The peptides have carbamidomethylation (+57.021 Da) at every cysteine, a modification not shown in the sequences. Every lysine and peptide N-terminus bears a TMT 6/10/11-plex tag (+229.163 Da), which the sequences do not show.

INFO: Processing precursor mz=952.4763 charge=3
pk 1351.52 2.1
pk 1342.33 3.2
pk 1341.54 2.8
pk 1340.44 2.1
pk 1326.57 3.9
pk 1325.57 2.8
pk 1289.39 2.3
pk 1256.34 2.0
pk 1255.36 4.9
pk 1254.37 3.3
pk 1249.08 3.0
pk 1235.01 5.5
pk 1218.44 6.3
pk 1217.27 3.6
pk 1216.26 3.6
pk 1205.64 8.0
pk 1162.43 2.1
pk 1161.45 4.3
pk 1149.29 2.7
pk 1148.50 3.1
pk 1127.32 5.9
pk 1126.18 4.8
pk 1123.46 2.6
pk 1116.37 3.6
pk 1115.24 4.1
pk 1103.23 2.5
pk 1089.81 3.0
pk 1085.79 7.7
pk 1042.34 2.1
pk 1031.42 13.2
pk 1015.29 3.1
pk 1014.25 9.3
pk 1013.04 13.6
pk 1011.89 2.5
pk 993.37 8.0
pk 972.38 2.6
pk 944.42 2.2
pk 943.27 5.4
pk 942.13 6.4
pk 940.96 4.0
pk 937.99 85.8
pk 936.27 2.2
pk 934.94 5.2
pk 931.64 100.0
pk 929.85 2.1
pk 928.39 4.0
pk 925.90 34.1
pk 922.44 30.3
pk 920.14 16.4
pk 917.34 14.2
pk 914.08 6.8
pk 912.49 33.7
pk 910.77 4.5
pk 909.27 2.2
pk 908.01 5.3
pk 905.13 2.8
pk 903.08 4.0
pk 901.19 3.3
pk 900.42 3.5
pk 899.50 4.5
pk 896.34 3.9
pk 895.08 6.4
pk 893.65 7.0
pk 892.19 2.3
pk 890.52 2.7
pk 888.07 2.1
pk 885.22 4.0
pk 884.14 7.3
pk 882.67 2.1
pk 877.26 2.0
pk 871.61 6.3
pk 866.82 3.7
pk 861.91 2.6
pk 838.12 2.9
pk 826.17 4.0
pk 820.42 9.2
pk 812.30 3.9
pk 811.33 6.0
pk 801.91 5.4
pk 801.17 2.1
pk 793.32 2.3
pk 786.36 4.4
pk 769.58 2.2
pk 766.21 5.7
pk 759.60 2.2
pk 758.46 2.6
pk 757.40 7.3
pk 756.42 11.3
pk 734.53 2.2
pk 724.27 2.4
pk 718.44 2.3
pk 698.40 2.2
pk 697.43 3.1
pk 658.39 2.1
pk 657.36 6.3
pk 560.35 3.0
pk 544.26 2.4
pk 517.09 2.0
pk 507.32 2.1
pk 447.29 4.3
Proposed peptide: ENALVQM[+15.9949]ADANQAQLAMNHLSGQR (0.98)
Mods: oxidation on M7 | Intensity explained: 17% | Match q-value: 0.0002 | Protein match: Polypyrimidine tract-binding protein 3 (PTBP3, O95758) | Observed mass: 2854.407 Da | Residues the ladder does not order: E1-A3, Q6-M7, A8-Q12, A13-L15, A16-M17, N18-H19, L20-R24
Peak annotations: y5 560.35 | y7 811.33 | y12 1325.57 | y17^2 912.49 | b3 544.26 | b4 657.36 | b5 756.42 | b7 1031.42 | b15^2 922.44 | b4 iso1 658.39 | b5 iso1 757.40 | y7 iso1 812.30

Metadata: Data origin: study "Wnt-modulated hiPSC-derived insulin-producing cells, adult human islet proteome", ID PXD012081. Sampled organism(s): Homo sapiens. Experimental condition: run type: fraction series; material: hiPSC-derived pancreatic endocrine cells and adult pancreatic islets (mixed in TMT pool); extract: basic pH reversed-phase peptide fraction. Protein cleavage by trypsin. Acquisition: CID on Orbitrap Fusion. Fragment tolerance: 0.5 m/z.